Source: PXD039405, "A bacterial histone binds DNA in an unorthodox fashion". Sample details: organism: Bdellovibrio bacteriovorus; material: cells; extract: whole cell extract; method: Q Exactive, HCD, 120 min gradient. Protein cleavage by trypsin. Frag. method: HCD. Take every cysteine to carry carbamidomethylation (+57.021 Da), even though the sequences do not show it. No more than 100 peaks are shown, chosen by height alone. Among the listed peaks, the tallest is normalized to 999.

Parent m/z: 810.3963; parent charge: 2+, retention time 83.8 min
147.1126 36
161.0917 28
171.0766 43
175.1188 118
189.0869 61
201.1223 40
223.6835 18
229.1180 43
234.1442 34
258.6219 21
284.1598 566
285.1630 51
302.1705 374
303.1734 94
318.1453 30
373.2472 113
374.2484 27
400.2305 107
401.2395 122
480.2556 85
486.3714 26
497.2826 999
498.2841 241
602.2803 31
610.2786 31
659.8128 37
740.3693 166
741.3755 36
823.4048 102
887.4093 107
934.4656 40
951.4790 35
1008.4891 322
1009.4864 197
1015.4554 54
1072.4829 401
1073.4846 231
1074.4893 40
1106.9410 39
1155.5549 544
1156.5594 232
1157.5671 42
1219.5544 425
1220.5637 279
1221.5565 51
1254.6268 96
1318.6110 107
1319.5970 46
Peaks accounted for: 175.1188 y1 | 400.2305 y4 | 497.2826 y5 | 740.3693 y7 | 887.4093 y8 | 1015.4554 y9 | 1072.4829 y10 | 1219.5544 y11 | 610.2786 y11++ | 1318.6110 y12 | 659.8128 y12++ | 189.0869 b2 | 302.1705 b3 | 401.2395 b4 | 480.2556 y5-NH3 | 823.4048 y8-CH4SO | 1008.4891 y10-CH4SO | 1155.5549 y11-CH4SO | 1254.6268 y12-CH4SO | 171.0766 b2-H2O | 284.1598 b3-H2O | 1156.5594 b11-CH4SO | 161.0917 a2 | 373.2472 a4 | 201.1223 internal SL | 285.1630 b3-H2O 13C | 303.1734 b3 13C | 374.2484 a4 13C | 498.2841 y5 13C | 741.3755 y7 13C | 1009.4864 y10-CH4SO 13C | 1073.4846 y10 13C | 1074.4893 y10 13C2 | 1157.5671 b11-CH4SO 13C | 1220.5637 y11 13C | 1221.5565 y11 13C2
Proposed peptide: TSLVFGQM(+15.99)NEPPGAR
Reliability: 0.99
Bonds covered: 10 of 14
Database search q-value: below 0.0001
Protein match: ATP synthase subunit beta (atpD, Q6MGM7)
Taxon: Bdellovibrio bacteriovorus
Order not shown by the fragments: T1-S2, N9-E10, P12-A14